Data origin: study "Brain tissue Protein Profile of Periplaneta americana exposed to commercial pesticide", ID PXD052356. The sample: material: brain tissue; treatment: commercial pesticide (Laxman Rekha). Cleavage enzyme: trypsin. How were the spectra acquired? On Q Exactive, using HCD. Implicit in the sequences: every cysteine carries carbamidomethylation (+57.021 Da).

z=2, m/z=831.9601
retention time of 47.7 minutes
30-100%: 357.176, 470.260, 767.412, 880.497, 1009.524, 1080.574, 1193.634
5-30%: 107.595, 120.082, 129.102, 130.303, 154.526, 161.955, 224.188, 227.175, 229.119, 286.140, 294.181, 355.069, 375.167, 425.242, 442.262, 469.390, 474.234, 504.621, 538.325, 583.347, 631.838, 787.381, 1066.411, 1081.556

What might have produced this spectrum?
AGLDLLAEIPYNVFK (prob. 99%)

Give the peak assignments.
120.082 F immonium, 129.102 y1-H2O, 227.175 int LL, 229.119 int LD, 286.140 int GLD, 294.181 y2, 357.176 b4, 375.167 int PYN, 442.262 a5, 470.260 b5, 474.234 int PYNV, 583.347 b6, 767.412 y6, 880.497 y7, 1009.524 y8, 1080.574 y9, 1193.634 y10